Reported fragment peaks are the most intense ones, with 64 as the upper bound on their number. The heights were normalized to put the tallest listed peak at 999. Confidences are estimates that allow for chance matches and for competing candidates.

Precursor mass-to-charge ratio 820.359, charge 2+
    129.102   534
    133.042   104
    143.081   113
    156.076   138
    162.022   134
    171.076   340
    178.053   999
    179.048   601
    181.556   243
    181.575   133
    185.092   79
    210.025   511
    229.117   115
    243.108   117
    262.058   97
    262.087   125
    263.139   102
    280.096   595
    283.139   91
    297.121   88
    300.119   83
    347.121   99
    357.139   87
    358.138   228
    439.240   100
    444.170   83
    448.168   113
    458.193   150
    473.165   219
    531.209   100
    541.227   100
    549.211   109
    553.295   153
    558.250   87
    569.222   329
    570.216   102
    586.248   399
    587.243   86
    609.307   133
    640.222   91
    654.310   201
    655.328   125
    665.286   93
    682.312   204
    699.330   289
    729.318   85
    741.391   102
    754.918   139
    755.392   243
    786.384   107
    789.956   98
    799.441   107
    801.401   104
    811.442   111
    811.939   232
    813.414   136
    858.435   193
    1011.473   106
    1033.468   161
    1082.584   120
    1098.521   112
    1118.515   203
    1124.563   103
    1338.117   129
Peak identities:
| m/z | ion |
|---|---|
| 179.048 | y1+ |
| 280.096 | y2+ |
| 640.222 | y6+ |
| 229.117 | b2+ |
| 458.193 | b4+ |
| 586.248 | b5+ |
| 699.330 | b6+ |
| 262.087 | y2-H2O+ |
| 569.222 | b5-NH3+ |
| 682.312 | b6-NH3+ |
| 558.250 | a5+ |
| 347.121 | internal SSGD |
| 358.138 | internal DNQ |
| 473.165 | internal DDNQ |
| 133.042 | Imm-C(cam) |
Possible sequences:
1. LDDNQIITSSGDTTC(cam) (high)
Formula: C64H106N18O30S | Protein: Guanine nucleotide-binding protein G(I)/G(S)/G(T) subunit beta-2 (GNB2, P62879) | Observed mass: 1638.703 Da

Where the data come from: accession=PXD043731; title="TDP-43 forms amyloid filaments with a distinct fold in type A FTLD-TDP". organism=Homo sapiens. The study determines cryo-EM structures of assembled TDP-43 filaments from prefrontal cortex of individuals with type A FTLD-TDP. Mass spectrometry of the sarkosyl-insoluble, pronase-treated filament fraction was used to identify post-translational modifications of assembled TDP-43. The two runs are STAGE-tip fractions of chymotryptic digests; there is no control group. Digest: chymotrypsin. Data were collected with HCD fragmentation on Orbitrap Eclipse.